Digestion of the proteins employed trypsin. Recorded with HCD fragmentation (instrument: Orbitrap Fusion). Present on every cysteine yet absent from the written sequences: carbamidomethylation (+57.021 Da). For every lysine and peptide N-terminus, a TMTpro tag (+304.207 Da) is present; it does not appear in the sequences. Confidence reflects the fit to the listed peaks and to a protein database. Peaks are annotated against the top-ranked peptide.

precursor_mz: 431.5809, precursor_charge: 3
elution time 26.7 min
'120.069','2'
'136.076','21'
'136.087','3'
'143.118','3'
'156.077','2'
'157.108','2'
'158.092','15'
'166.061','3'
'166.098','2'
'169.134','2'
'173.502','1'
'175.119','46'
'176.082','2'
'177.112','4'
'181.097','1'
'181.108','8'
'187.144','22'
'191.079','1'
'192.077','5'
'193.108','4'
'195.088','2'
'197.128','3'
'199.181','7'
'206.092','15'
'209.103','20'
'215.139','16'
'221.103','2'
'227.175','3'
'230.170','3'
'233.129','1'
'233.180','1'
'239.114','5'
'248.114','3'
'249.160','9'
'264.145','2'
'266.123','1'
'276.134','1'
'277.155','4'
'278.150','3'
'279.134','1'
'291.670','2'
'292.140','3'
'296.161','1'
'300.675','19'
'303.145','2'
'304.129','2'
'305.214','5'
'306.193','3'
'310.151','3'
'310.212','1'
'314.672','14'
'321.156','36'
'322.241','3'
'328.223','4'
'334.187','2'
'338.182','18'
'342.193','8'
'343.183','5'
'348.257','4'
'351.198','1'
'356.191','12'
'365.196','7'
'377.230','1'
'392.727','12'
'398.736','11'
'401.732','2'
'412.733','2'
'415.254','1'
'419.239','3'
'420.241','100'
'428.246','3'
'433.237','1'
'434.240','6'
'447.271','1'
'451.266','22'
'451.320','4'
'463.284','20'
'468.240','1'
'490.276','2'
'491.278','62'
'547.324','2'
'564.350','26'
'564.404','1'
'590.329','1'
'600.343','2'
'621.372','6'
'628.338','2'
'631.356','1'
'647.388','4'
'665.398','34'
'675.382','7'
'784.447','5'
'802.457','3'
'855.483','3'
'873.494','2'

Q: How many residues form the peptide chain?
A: A total of 8 residues.

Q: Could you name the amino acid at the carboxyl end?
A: R = arginine.

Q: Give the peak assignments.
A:
175.119: y1 +R
338.182: y2 +Y
451.266: y3 +I
564.350: y4 +L
665.398: y5 +T
802.457: y6 +H
401.732: y6++
873.494: y7 +A
420.241: b1 +D
491.278: b2 +A
628.338: b3 +H
314.672: b3++
365.196: b4++ +T
157.108: y1-H2O
158.092: y1-NH3
321.156: y2-NH3
434.240: y3-NH3
547.324: y4-NH3
647.388: y5-H2O
784.447: y6-H2O
392.727: y6-H2O++
855.483: y7-H2O
428.246: y7-H2O++
356.191: b4-H2O++
412.733: b5-H2O++
463.284: a2
600.343: a3
181.108: AH-CO internal
187.144: TL-CO internal
197.128: TL-H2O internal
199.181: LI-CO internal
209.103: AH internal
215.139: TL internal
221.103: HT-H2O internal
227.175: LI internal
239.114: HT internal
249.160: IY-CO internal
277.155: IY internal
292.140: AHT-H2O internal
310.151: AHT internal
310.212: TLI-H2O internal
328.223: TLI internal
136.076: immonium Y
305.214: tag ion

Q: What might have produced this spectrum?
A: DAHTLIYR (99%)

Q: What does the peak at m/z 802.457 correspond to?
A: The ion observed at m/z 802.457 is y6. It represents the last 6 residues (HTLIYR), charge 1+.

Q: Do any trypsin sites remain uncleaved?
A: There are none.

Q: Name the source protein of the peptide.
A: Mitochondrial ribosomal protein L39 (Mrpl39, A0A8I6A9P7), residues 202 to 209.